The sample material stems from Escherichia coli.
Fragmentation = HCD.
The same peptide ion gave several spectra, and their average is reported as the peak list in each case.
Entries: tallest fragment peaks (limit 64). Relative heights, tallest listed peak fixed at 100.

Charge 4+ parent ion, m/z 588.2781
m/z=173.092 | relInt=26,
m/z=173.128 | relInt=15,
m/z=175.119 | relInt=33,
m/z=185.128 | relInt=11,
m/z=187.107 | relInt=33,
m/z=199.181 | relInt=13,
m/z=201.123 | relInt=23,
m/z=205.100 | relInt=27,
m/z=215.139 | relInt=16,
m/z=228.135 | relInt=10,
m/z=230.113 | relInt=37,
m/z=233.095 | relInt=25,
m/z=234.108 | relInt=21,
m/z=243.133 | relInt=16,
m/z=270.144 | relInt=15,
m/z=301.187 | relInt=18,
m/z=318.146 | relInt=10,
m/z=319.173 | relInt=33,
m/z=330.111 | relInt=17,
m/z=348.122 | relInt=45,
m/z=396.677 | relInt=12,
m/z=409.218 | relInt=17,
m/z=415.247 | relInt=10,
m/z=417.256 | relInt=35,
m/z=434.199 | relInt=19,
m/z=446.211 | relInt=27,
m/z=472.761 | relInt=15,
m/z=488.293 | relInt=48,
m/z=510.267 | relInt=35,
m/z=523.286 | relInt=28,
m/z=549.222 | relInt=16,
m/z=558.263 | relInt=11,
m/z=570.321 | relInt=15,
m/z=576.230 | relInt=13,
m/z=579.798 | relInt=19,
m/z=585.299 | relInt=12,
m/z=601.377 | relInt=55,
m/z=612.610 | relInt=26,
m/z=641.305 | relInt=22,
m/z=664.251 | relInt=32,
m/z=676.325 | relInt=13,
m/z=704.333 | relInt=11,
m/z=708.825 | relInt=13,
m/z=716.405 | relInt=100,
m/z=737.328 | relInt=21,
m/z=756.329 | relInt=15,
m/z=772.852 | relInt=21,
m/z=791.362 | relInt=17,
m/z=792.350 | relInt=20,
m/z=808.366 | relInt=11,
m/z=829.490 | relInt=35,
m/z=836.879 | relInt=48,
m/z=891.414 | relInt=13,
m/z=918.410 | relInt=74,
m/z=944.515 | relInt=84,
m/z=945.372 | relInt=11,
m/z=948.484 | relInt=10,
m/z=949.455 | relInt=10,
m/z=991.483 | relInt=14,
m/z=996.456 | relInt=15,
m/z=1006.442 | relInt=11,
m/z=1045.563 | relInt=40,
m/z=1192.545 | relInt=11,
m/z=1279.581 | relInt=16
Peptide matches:
  SVTAGVYGAAGHSSVDVKDDDGSR - 99%
Modifications: none
Cleavages seen: 18 of 23
Stretches of unproven order: S1-V2, T3-A4, G5-V6, S14-V15, G22-S23
Annotated peaks: {"918.41": "y18(2+)", "836.88": "y17(2+)", "230.11": "internal TAG", "187.11": "b2", "319.17": "y3", "175.12": "y1", "664.25": "y6", "446.21": "y8(2+)", "612.61": "y18(3+)", "772.85": "y15(2+)", "737.33": "y14(2+)", "792.35": "y7", "434.20": "y4", "549.22": "y5", "1279.58": "y12", "270.14": "b3-H2O", "996.46": "y20(2+)", "891.41": "y8", "708.83": "y13(2+)", "396.68": "y7(2+)", "1192.55": "y11", "1006.44": "y9", "558.26": "y17(3+)", "808.37": "y16(2+)", "228.14": "internal AGV"}